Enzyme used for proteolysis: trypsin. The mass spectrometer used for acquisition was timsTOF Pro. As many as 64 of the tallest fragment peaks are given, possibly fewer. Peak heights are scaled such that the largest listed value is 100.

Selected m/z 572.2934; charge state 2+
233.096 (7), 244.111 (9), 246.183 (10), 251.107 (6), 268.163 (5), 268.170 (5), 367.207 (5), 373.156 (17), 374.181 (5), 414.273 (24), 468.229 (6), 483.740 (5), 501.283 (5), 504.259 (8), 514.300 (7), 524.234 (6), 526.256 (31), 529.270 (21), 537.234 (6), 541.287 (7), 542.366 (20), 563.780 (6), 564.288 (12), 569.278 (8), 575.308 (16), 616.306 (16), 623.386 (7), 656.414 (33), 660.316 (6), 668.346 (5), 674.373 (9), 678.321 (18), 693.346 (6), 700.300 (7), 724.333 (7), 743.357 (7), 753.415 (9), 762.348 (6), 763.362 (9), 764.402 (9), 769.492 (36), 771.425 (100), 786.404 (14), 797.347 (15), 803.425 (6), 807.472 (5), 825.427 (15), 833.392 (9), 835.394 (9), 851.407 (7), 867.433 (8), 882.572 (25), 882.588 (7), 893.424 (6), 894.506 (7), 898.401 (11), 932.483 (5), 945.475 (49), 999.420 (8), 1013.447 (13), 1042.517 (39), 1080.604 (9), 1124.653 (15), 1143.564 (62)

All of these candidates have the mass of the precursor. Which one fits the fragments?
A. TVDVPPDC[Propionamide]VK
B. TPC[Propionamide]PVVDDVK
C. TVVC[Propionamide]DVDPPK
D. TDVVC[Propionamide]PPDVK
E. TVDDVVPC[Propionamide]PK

B, namely TPC[Propionamide]PVVDDVK. Ion matches (b and y): 3 for A, 10 for B, 1 for C, 3 for D and 1 for E.

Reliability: 0.99
Peak assignments: 246.183 y(2); 575.308 y(5); 674.373 y(6); 771.425 y(7); 945.475 y(8); 1042.517 y(9); 373.156 b(3); 569.278 b(5); 668.346 b(6); 898.401 b(8); 753.415 y(7)-H2O; 563.780 precursor-NH3++; 468.229 int. PC[Propionamide]PV; 526.256 int. PVVDD